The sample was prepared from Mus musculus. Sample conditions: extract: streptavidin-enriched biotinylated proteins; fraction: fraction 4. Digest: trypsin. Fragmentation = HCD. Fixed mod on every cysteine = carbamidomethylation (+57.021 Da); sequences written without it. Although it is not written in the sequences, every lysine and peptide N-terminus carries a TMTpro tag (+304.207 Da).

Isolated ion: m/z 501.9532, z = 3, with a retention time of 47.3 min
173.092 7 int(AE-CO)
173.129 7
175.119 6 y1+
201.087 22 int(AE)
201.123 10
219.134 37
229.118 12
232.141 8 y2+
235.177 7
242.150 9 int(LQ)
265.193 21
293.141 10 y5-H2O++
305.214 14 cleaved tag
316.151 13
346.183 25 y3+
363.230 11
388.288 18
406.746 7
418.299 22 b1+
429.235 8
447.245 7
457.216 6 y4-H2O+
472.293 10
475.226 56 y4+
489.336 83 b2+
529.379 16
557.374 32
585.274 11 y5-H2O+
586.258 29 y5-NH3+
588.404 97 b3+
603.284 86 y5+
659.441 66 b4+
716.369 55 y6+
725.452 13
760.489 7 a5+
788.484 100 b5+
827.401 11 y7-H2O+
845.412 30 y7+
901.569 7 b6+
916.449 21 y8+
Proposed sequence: LAVAELQENGR
P(correct): 0.99
PTMs: only the fixed ones | Theoretical neutral mass: 1502.8377 Da | Precursor mass error: +0.0 ppm | Share of listed intensity explained: 78% | Bond coverage: 10 of 10 | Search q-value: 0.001 | Protein match: Glucose 1,6-bisphosphate synthase (Pgm2l1, Q8CAA7) | Location: 338-348 | Taxon: Mus musculus | Neutral mass: 1502.838 Da